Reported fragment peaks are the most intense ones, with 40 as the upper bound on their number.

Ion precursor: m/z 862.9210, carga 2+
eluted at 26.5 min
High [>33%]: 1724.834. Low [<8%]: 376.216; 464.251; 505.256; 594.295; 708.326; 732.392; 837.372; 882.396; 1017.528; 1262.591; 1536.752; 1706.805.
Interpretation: TSKFEDEGVQVETGAK
Assignment confidence: high, 90%
Theoretical neutral mass: 1723.8265 Da; Error: +0.6 ppm; Bonds covered: 7 of 15; Protein: Hypothetical lipoprotein (Fjoh_1435, A5FK08); Location: 57-72; Observed mass: 1723.827 Da; Order not shown by the fragments: T1-S2, K3-F4, E5-D6, G8-V9, Q10-V11, T13-K16
Fragment ions: 376.216 [y4]; 505.256 [y5]; 732.392 [y7]; 1017.528 [y10]; 1536.752 [y14]; 464.251 [b4]; 708.326 [b6]; 837.372 [b7]; 1724.834 [precursor]

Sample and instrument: Organism: Flavobacterium johnsoniae. The sample: medium: CYE medium. Protease for the digest: trypsin. The measurements were made on timsTOF Pro.